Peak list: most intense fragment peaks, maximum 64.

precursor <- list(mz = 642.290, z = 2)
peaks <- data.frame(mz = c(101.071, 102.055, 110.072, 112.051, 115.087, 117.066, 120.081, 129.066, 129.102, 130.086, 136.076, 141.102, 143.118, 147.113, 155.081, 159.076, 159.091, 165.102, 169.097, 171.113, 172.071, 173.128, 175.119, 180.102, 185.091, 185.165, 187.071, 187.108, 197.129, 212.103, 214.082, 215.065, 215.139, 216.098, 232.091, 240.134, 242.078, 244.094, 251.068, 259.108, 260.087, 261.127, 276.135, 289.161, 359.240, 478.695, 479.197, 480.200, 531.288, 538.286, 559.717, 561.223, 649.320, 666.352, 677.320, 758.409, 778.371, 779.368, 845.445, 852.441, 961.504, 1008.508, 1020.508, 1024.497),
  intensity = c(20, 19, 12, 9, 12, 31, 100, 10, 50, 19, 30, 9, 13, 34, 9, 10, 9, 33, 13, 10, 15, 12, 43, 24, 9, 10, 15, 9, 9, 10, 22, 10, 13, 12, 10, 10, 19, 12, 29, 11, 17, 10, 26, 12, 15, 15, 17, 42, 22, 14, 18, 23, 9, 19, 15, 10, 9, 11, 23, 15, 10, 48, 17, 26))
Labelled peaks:
101.071 → imm Q
117.066 → a1
129.102 → y1-18
130.086 → y1-17
136.076 → imm Y
147.113 → y1
232.091 → a2
242.078 → b2-18
260.087 → b2
538.286 → y4
649.320 → y5-17
666.352 → y5
852.441 → y7
1024.497 → y9
Peptide: (cam)-SDGDSVQDYLK (50%); SD(cam)GDSVQDYLK (15%); something unlisted (35%)
Positional isomers that this scan does not fully resolve.
Measured neutral mass: 1282.565 Da

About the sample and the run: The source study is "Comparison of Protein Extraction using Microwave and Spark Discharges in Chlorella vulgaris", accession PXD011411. The sample derives from Chlorella vulgaris. Pellets bead-homogenised in TRIS/NaCl/TCEP buffer with CHAPS rinse; acetone precipitation, TCEP reduction, iodoacetamide alkylation, trypsin digestion, C18 stage-tip desalting; nano-LC reversed-phase C18 245 min gradient on Q Exactive, DDA Top10 HCD, label-free. Recorded for this sample: material: whole cells; treatment: spark discharge; extract: pellet; time: directly processed. The digestion used trypsin. For these measurements the instrument was Q Exactive and fragmentation was done by HCD.